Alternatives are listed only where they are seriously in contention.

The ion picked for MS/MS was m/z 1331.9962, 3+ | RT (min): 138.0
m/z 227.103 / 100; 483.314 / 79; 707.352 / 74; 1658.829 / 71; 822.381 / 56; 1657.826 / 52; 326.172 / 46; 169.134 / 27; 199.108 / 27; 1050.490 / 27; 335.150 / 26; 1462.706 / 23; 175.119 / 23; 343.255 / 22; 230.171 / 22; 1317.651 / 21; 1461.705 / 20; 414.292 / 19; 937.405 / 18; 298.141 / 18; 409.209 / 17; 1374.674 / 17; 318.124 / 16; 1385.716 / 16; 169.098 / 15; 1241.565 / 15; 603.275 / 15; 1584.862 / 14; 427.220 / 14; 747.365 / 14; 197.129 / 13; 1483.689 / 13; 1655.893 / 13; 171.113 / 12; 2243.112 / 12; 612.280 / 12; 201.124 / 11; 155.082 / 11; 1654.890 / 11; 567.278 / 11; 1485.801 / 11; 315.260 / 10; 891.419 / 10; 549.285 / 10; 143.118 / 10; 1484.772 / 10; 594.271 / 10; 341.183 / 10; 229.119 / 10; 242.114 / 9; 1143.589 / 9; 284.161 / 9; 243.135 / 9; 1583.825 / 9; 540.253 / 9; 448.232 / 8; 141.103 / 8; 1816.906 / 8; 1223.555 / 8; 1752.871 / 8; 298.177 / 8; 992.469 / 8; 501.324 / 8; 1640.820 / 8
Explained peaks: 175.119 is y1, 335.150 is y2, 448.232 is y3, 549.285 is y4, 707.352 is y6, 937.405 is y8, 1050.490 is y9, 1317.651 is y12, 1374.674 is y13, 1461.705 is y14, 1657.826 is y16, 1658.829 is y34²⁺, 343.255 is b1, 414.292 is b2, 1241.565 is b11, 1483.689 is b13, 1752.871 is b16, 318.124 is y2-NH3, 483.314 is b3-H3PO4, 747.365 is b5-H2O, 891.419 is b7-H2O, 992.469 is b8-H2O, 1143.589 is b11-H3PO4, 1223.555 is b11-H2O, 1385.716 is b13-H3PO4, 1484.772 is b14-H3PO4, 1654.890 is b16-H3PO4, 315.260 is a1, 141.103 is AP-CO internal, 143.118 is GL-CO internal, 155.082 is GP internal, 169.098 is AP internal, 169.134 is PV-CO internal, 171.113 is GL internal, 197.129 is PV internal, 199.108 is PE-CO internal, 201.124 is VT internal, 227.103 is PE internal, 229.119 is EV internal, 242.114 is PSG internal, 243.135 is LE internal, 284.161 is PVS internal, 298.141 is APE internal, 326.172 is PEV internal, 341.183 is PVSG internal, 427.220 is PEVT internal, 230.171 is cleaved tag, 1462.706 is y14+i, 1655.893 is b16-H3PO4+i
Peptide candidates:
1. [TMT6plex]-LAS[Phospho]PSGSTSSGLEVVAPEVTSAPVSGPGILDDSATIC[Carbamidomethyl]R - fairly confident, 90%
2. [TMT6plex]-LASPS[Phospho]GSTSSGLEVVAPEVTSAPVSGPGILDDSATIC[Carbamidomethyl]R - doubtful, 5%
PTMs: a TMT 6/10/11-plex tag on the N-terminus, phosphorylation on S3 and carbamidomethylation on C37
Molecular formula: C163[13C]4H279N43[15N]O64PS
Calculated mass: 3992.9493 Da
Matched intensity: 84%
Bonds covered: 17 of 37
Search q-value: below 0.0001
Precursor neutral mass: 3992.967 Da

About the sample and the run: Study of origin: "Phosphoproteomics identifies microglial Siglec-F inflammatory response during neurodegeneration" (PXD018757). organism=Mus musculus. Conditions of this sample: method: TMT labelled, phosphopeptide enrichment, LC-MS/MS. Digestion of the proteins employed trypsin. The peptide ions were fragmented by HCD.